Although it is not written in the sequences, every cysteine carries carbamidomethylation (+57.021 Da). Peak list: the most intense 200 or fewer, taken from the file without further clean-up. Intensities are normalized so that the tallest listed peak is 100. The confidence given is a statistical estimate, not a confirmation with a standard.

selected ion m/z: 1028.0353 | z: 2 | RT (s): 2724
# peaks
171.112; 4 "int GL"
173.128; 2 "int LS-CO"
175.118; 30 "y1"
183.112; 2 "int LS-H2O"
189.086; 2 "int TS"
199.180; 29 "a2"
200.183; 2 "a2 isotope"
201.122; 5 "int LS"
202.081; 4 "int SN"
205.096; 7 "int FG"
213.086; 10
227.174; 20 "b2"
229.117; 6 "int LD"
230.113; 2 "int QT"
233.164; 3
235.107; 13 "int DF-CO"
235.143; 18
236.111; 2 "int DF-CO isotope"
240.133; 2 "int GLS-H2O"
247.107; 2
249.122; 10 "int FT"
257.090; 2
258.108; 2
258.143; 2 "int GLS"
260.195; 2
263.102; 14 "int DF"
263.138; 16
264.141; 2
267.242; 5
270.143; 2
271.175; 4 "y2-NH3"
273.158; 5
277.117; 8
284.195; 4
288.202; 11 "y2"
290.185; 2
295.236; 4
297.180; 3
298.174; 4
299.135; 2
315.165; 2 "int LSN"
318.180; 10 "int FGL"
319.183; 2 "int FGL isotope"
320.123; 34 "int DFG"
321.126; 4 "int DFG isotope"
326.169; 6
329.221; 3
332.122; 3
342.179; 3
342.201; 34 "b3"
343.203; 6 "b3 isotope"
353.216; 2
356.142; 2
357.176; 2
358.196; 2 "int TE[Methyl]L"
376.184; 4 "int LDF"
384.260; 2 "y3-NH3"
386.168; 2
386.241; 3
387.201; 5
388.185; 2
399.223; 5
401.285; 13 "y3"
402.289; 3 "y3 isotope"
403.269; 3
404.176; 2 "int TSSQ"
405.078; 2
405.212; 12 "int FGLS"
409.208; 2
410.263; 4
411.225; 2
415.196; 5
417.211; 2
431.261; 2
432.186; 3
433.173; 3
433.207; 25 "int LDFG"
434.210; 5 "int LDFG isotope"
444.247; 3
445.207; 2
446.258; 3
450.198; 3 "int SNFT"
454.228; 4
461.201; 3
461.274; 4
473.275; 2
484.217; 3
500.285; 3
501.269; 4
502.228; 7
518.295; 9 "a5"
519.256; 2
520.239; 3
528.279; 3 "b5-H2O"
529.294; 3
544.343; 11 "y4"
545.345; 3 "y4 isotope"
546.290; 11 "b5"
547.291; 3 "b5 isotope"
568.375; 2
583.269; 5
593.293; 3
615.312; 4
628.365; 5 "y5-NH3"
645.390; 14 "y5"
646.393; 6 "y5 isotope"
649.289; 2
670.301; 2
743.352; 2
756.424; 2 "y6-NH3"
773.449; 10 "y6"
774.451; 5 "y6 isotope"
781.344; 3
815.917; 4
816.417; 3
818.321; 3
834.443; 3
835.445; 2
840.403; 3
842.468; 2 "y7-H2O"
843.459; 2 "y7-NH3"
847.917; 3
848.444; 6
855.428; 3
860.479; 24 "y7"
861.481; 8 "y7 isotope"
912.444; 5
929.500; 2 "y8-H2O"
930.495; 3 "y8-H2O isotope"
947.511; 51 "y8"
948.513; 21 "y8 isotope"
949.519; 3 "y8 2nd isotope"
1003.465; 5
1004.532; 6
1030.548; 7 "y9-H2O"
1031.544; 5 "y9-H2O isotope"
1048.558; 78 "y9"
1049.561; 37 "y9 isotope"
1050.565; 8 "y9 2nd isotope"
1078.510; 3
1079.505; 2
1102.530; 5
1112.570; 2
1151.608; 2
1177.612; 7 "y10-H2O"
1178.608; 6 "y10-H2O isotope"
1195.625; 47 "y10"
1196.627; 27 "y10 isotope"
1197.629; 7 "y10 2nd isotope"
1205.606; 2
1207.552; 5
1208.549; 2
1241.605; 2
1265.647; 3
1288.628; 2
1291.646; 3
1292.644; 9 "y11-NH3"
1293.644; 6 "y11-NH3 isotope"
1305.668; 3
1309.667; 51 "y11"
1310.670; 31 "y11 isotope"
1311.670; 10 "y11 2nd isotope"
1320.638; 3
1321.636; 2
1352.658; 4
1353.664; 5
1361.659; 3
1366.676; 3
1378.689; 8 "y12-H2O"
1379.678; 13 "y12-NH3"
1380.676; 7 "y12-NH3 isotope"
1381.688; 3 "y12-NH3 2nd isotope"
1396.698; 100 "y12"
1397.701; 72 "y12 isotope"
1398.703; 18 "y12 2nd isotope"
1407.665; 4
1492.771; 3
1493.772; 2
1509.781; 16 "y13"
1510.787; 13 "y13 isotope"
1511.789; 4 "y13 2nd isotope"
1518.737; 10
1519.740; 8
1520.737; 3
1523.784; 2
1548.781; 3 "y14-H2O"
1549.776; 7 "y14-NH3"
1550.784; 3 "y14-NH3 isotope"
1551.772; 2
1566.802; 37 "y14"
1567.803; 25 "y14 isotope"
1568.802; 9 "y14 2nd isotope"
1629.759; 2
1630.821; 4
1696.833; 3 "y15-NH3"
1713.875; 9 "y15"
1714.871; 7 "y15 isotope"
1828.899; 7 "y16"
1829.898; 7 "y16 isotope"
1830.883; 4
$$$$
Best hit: ILDFGLSNFTSSQTE[Methyl]LIR
ID confidence: fairly high, 90%
Close rivals: -
Mods: methylation on E15
Molecular formula: C92H147N23O30
Calculated mass: 2054.0684 Da
Precursor error: -6.0 ppm
Protein's organism: Flavobacterium johnsoniae
Neutral mass: 2054.056 Da
Residues the ladder does not order: none

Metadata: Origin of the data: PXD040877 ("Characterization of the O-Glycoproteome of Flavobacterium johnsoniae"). The material is from Flavobacterium johnsoniae UW101. Sample details: strain: UW101; material: soluble fraction; extract: SDS-PAGE gel bands, trypsin digest. The protein sample was treated with trypsin for digestion. Measured on Orbitrap Fusion Lumos.